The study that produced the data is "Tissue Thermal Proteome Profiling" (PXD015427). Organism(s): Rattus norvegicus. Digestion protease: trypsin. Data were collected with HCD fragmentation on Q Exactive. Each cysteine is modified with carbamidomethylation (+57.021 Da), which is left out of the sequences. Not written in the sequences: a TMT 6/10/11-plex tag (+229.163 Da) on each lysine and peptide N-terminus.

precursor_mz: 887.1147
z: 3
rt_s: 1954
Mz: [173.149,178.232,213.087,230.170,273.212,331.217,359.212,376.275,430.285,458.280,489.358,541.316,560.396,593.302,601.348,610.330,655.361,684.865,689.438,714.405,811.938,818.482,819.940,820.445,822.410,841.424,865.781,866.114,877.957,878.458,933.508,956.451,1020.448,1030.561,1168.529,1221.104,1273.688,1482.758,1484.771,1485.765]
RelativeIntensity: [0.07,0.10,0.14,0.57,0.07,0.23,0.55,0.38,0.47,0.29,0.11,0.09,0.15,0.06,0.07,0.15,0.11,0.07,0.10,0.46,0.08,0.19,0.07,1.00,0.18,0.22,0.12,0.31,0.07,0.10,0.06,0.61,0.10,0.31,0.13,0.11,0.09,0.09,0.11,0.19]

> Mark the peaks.
376.275 [y1 +K]; 489.358 [y2 +I]; 560.396 [y3 +A]; 689.438 [y4 +E]; 818.482 [y5 +E]; 933.508 [y6 +D]; 1030.561 [y7 +P]; 714.405 [y10(2+) +LQR]; 820.445 [y12(2+) +PD]; 877.957 [y13(2+) +D]; 359.212 [b1 +E]; 458.280 [b2 +V]; 1020.448 [b7]; 811.938 [y12-17(2+)]; 541.316 [b3-64]; 655.361 [b4-64]; 841.424 [b6-64]; 956.451 [b7-64]; 1168.529 [b9-64]; 331.217 [a1]; 430.285 [a2]; 865.781 [precursor-64(3+)]; 213.087 [int(DP)]; 610.330 [int(PDLQR)]; 230.170 [cleaved tag]; 866.114 [precursor-64(3+) isotope]; 878.458 [y13(2+) isotope]

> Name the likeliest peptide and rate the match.
EVM[Oxidation]NADDPDLQRPDEEAIK [99%]

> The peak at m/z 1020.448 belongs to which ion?
Peak at m/z 1020.448, assigned b7: the first 7 residues (EVMNADD), charge 1+.

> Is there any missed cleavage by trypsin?
Count: 0.